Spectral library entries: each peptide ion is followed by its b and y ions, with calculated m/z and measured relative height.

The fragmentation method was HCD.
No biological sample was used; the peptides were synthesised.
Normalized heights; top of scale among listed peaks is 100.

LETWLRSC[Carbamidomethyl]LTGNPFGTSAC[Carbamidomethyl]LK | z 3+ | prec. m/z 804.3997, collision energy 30
147.113 12 "y1"; 243.134 32 "b2"; 260.197 2 "y2"; 344.182 10 "b3"; 420.228 7 "y3"; 490.747 77 "y9++"; 547.769 4 "y10++"; 578.297 12 "y5"; 630.824 3 "b10++"; 659.335 4 "b11++";
679.344 16 "y6"; 716.356 9 "b12++"; 736.366 76 "y7"; 799.446 8 "b6"; 838.417 3 "b14++"; 883.434 40 "y8"; 884.927 7 "y16++"; 917.451 7 "b16++"; 941.469 7 "y17++"; 980.487 100 "y9";
1046.509 12 "b8"; 1076.501 10 "b19++"; 1085.033 31 "y19++"; 1094.530 3 "y10"; 1149.554 9 "y20++"; 1151.551 14 "y11"; 1159.593 13 "b9"; 1252.599 3 "y12"; 1260.641 4 "b10"; 1317.662 13 "b11";
1431.705 36 "b12"

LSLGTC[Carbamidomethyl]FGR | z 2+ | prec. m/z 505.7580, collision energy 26
201.123 32 "b2"; 232.140 4 "y2"; 320.647 4 "y5++"; 349.158 2 "y6++"; 371.229 2 "b4"; 379.209 7 "y3"; 405.700 29 "y7++"; 449.216 6 "y8++"; 539.240 15 "y4"; 640.287 21 "y5";
697.309 100 "y6"; 810.393 54 "y7"; 897.425 40 "y8"

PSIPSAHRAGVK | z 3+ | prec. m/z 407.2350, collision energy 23
147.113 5 "y1"; 185.092 13 "b2"; 298.176 5 "b3"; 334.204 2 "y6++"; 369.722 2 "y7++"; 413.238 3 "y8++"; 461.764 100 "y9++"; 487.762 2 "b10++"; 518.307 21 "y10++"; 530.341 1 "y5";
537.296 6 "b11++"; 561.823 40 "y11++"; 667.400 1 "y6"; 825.469 1 "y8"; 922.522 2 "y9"